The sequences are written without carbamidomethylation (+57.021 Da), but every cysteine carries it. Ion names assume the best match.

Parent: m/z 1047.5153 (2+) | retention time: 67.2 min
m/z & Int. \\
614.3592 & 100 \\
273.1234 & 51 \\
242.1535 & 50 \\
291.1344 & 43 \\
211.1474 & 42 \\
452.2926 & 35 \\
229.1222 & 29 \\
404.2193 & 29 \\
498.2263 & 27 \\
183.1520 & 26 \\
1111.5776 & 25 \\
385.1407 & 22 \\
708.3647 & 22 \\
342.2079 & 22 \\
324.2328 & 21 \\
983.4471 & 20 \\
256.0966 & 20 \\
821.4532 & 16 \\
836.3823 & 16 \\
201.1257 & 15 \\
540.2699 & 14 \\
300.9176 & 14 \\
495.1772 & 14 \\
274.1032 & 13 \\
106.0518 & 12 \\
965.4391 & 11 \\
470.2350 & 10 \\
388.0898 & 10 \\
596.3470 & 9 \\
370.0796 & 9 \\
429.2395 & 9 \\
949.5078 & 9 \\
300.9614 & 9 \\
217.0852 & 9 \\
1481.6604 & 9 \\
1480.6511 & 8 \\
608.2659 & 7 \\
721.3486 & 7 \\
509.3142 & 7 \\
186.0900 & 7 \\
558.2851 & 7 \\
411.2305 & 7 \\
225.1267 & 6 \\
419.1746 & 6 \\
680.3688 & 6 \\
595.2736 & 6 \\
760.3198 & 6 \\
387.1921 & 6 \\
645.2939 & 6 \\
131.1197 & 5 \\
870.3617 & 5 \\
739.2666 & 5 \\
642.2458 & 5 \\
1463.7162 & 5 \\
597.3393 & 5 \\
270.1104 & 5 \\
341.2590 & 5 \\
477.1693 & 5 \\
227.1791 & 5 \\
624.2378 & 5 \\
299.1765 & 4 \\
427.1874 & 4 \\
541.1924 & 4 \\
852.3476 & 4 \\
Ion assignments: {"614.36": "y6", "273.12": "y3-H2O", "242.15": "int. IQ", "291.13": "y3", "211.15": "int. IP", "452.29": "int. PIIQ", "229.12": "b2", "404.22": "y4", "498.23": "int. PGDDI", "183.15": "int. IP-CO", "1111.58": "y11", "385.14": "int. PGDD", "342.21": "b3", "324.23": "int. IPI", "983.45": "b8", "836.38": "b7", "201.13": "a2", "540.27": "b5-H2O", "495.18": "int. SEYD", "274.10": "y3-NH3", "106.05": "y1", "965.44": "b8-H2O", "596.35": "y6-H2O", "429.24": "b4", "217.09": "int. SE", "1481.66": "b13 isotope", "1480.65": "b13", "721.35": "b6", "509.31": "int. PIIQG", "186.09": "int. QG", "558.29": "b5", "411.23": "b4-H2O", "387.19": "y4-NH3", "597.34": "y6-NH3", "270.11": "int. PGD", "227.18": "int. LL", "299.18": "int. IQG"}
Proposed peptide: DLLSEYDFPGDDIPIIQGS [confident]
Calculated mass: 2092.9841 Da; Intensity explained: 77%; Backbone bonds with an ion: 11 of 18; Protein match: Elongation factor Tu (tuf, A0A1D2KGU1); Protein positions: 156-174; Taxon: Brochothrix thermosphacta; Precursor neutral mass: 2093.016 Da; Cleavage: one end was not made by the enzyme; Residues whose order the peaks leave open: D1-L2, P9-I13, P14-I15, Q17-G18

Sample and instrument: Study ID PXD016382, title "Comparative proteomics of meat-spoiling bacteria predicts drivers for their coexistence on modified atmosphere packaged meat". The sample: material: bacterial cells; medium: meat simulation medium; time: exponential growth phase. Protein digestion was performed with trypsin. Instrument: Q Exactive HF-X; fragmentation: HCD.